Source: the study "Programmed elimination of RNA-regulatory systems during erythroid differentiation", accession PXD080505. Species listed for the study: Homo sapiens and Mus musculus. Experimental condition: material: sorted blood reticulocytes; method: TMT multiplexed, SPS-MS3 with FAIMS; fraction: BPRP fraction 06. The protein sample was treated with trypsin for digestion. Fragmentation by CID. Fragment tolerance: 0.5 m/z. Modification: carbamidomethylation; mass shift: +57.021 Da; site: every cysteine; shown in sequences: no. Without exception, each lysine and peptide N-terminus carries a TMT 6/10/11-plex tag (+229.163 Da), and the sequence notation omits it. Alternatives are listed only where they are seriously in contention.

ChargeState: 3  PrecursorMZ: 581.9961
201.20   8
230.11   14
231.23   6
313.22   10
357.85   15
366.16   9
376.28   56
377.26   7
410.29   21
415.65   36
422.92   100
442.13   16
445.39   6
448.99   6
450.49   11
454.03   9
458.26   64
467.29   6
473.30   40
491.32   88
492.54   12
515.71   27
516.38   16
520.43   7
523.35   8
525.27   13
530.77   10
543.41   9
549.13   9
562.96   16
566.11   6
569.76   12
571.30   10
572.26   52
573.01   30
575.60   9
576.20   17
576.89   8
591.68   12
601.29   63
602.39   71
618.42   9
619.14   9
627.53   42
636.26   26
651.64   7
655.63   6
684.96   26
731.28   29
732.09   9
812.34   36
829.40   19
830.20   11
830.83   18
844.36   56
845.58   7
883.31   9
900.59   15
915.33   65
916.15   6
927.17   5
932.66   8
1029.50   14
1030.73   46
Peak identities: no ion series assigned
Peptide: unassigned
Neutral mass: 1742.966 Da